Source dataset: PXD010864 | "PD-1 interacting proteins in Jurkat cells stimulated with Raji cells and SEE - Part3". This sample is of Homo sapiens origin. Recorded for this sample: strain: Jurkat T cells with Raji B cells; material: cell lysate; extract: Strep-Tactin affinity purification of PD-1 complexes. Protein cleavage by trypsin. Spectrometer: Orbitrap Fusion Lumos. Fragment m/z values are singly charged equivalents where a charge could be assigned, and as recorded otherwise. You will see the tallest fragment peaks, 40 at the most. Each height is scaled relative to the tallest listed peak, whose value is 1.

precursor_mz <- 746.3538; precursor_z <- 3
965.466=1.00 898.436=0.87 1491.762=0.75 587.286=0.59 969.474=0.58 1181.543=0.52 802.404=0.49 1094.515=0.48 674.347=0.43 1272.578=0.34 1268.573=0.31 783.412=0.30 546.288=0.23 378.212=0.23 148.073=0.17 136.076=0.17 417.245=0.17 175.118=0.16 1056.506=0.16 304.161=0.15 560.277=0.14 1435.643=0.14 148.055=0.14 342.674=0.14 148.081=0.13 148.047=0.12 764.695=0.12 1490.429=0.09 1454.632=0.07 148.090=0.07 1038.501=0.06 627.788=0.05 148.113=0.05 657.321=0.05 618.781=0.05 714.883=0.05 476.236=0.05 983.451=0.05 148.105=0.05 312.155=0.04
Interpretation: RQTSGGPVDASSEYQQELER
Posterior probability: 99%
Modified residues: none
Explained intensity: 77%
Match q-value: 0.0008
Protein match: ATP synthase peripheral stalk subunit F6, mitochondrial (ATP5PF, P18859)
Residues: 54-73
Neutral mass: 2236.040 Da
Residues the ladder does not order: R1-G6
Peak identities:
965.466=1.00 [y7+] 898.436=0.87 [b9+] 1491.762=0.75 [n/a] 587.286=0.59 [b6+] 969.474=0.58 [b10+] 1181.543=0.52 [y9+] 802.404=0.49 [y6+] 1094.515=0.48 [y8+] 674.347=0.43 [y5+] 1272.578=0.34 [b13+] 1268.573=0.31 [y10+] 783.412=0.30 [b8+] 546.288=0.23 [y4+] 378.212=0.23 [n/a] 148.073=0.17 [n/a] 136.076=0.17 [Y immonium] 417.245=0.17 [y3+] 175.118=0.16 [y1+] 1056.506=0.16 [b11+] 304.161=0.15 [y2+] 560.277=0.14 [n/a] 1435.643=0.14 [b14+] 148.055=0.14 [n/a] 342.674=0.14 [b7++] 148.081=0.13 [n/a] 148.047=0.12 [n/a] 764.695=0.12 [n/a] 1490.429=0.09 [n/a] 1454.632=0.07 [y12+] 148.090=0.07 [n/a] 1038.501=0.06 [b11-H2O+] 627.788=0.05 [b13-H2O++] 148.113=0.05 [n/a] 657.321=0.05 [y5-NH3+] 618.781=0.05 [n/a] 714.883=0.05 [n/a] 476.236=0.05 [b10-H2O++] 983.451=0.05 [n/a] 148.105=0.05 [n/a] 312.155=0.04 [int(PVD)]